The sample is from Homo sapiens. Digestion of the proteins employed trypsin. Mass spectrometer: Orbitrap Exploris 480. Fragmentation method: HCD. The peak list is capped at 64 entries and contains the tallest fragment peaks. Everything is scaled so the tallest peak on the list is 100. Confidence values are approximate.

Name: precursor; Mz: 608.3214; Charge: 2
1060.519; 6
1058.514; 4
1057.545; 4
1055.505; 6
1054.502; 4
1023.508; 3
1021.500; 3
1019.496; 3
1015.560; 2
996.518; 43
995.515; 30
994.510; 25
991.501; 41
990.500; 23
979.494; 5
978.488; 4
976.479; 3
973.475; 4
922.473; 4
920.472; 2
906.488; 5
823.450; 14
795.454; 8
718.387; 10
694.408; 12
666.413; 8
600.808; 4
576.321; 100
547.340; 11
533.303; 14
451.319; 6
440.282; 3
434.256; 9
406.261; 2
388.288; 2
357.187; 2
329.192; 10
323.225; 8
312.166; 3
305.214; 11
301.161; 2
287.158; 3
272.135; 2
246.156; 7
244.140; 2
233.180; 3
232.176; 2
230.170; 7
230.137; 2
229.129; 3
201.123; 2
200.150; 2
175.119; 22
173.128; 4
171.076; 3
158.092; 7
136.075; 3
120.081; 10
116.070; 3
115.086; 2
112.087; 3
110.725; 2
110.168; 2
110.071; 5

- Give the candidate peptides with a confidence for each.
    [TMTpro]-ELFEM[Oxidation]AR, firm

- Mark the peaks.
  m/z 576.321: parent-CH4SO^2+
m/z 175.119: y1
m/z 823.450: b4
m/z 694.408: b3
m/z 547.340: b2
m/z 305.214: intact tag
m/z 329.192: y3-CH4SO
m/z 718.387: y6-CH4SO
m/z 120.081: Imm-F
m/z 434.256: b1
m/z 666.413: a3
m/z 795.454: a4
m/z 246.156: y2
m/z 158.092: y1-NH3
m/z 906.488: b5-CH4SO
m/z 112.087: Imm-R-NH3
m/z 1023.508: b6-H2O
m/z 229.129: y2-NH3
m/z 406.261: a1